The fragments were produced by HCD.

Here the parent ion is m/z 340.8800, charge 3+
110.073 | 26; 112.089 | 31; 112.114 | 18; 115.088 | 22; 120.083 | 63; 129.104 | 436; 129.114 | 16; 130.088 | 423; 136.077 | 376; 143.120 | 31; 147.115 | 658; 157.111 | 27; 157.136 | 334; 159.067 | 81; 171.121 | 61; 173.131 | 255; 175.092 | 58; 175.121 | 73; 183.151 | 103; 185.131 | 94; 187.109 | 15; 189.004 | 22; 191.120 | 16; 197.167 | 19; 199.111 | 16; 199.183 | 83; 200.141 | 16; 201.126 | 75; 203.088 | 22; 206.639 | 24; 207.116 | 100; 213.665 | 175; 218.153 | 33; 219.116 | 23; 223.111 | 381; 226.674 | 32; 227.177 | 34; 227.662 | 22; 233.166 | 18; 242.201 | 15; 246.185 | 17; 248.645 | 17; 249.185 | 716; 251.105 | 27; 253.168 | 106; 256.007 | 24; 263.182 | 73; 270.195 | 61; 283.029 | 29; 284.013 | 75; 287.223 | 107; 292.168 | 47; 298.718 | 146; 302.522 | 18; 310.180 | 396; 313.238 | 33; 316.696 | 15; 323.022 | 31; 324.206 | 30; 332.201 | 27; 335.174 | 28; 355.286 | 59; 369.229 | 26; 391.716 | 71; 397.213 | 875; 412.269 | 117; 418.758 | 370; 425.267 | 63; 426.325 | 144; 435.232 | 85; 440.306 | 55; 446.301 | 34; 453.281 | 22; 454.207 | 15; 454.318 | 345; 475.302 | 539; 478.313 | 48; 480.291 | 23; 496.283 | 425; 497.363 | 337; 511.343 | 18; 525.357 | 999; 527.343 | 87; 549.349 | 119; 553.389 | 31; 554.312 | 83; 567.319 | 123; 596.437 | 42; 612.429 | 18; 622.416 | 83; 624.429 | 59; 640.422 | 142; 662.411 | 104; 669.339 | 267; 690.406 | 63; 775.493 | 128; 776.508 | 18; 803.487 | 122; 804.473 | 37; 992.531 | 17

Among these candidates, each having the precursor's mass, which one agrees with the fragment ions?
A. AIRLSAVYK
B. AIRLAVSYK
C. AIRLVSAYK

Option B: AIRLAVSYK.

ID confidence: secure
Fragment ions:
| m/z | ion |
|---|---|
| 112.09 | imm. R-NH3 |
| 129.10 | y1-H2O+ |
| 129.11 | imm. R |
| 130.09 | y1-NH3+ |
| 136.08 | imm. Y |
| 147.12 | y1+ |
| 157.14 | a2+ |
| 171.12 | b3++ |
| 185.13 | b2+ |
| 187.11 | int. VS |
| 199.11 | y3++ |
| 223.11 | int. SY-CO |
| 227.66 | b4++ |
| 242.20 | int. IR-CO |
| 248.65 | y4++ |
| 251.11 | int. SY |
| 263.18 | b5++ |
| 270.20 | int. IR |
| 292.17 | y2-H2O+ |
| 310.18 | y2+ |
| 313.24 | a3+ |
| 324.21 | b3-NH3+ |
| 397.21 | y3+ |
| 418.76 | y7++ |
| 426.33 | a4+ |
| 440.31 | int. RLAV |
| 454.32 | b4+ |
| 475.30 | y8++ |
| 496.28 | y4+ |
| 497.36 | a5+ |
| 525.36 | b5+ |
| 567.32 | y5+ |
| 624.43 | b6+ |